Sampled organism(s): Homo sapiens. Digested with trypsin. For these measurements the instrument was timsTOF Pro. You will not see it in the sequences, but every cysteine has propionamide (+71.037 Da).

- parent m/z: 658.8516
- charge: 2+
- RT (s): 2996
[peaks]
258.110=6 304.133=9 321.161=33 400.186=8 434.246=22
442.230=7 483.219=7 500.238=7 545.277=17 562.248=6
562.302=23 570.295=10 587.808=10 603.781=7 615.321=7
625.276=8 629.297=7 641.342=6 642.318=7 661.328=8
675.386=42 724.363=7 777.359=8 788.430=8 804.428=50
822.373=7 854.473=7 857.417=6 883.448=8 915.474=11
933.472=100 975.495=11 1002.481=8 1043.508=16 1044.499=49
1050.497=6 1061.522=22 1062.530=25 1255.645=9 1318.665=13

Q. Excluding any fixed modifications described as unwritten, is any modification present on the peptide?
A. No, nothing to report.

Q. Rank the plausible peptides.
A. AALQEELQLCK 0.99

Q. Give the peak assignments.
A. 258.11 is int QE, 304.13 is y(2)-17, 321.16 is y(2), 434.25 is y(3), 442.23 is int ALQE, 500.24 is int LQEE, 545.28 is y(4)-17, 562.30 is y(4), 587.81 is y(9)^2+, 625.28 is b(6)-17, 642.32 is b(6), 675.39 is y(5), 804.43 is y(6), 883.45 is b(8), 915.47 is y(7)-18, 933.47 is y(7), 1043.51 is y(8)-18, 1044.50 is y(8)-17, 1061.52 is y(8), 1062.53 is y(8) isotope

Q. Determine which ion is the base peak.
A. You are looking at y(7) at m/z 933.472, which corresponds to the last 7 residues (EELQLCK), charge 1+.

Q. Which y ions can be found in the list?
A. y2, y3, y4, y5, y6, y7, y8 and y9.

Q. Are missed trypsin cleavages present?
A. None were missed.

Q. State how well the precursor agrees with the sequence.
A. The error is +6.1 ppm, given a calculated m/z of 658.8476.